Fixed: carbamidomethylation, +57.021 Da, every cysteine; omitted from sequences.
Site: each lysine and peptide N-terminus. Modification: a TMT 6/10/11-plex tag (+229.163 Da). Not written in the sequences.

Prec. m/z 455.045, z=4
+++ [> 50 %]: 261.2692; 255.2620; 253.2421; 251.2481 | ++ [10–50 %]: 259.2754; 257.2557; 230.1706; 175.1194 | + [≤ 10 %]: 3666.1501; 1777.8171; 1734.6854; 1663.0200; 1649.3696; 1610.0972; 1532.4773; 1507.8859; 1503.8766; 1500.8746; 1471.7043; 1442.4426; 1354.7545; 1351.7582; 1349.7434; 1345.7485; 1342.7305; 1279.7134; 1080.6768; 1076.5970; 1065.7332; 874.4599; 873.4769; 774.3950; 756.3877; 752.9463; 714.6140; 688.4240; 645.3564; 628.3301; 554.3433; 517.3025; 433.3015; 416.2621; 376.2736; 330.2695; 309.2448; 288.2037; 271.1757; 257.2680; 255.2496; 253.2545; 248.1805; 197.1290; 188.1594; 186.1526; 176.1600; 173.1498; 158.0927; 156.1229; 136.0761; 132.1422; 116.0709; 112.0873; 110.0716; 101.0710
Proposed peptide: KKVEQTQLR, probability 90%
Chemical formula: C72[13C]12H148N19[15N]3O21
Theoretical neutral mass: 1816.1503 Da
Explained intensity: 15%
Cleavages seen: 7 of 8
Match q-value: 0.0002
Protein match: Cilia- and flagella-associated protein 45 (MGAL_10B036346, A0A8B6EZW6)
Residues: 314-322
Peak assignments: 101.0710 [Q immonium], 112.0873 [R-NH3 immonium], 158.0927 [y1-NH3], 175.1194 [y1], 230.1706 [intact tag], 271.1757 [y2-NH3], 288.2037 [y2], 416.2621 [y3], 517.3025 [y4], 628.3301 [y5-NH3], 645.3564 [y5], 756.3877 [y6-H2O], 774.3950 [y6], 873.4769 [y7]

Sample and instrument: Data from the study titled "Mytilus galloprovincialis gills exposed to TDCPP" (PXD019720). The biological material was derived from Mytilus galloprovincialis. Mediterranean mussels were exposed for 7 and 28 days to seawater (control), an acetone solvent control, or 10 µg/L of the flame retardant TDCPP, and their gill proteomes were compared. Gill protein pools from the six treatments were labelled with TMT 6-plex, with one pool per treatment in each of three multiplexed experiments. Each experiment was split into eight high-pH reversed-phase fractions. The peptides result from digestion with trypsin. Measurements were performed with LTQ Orbitrap Elite as the instrument.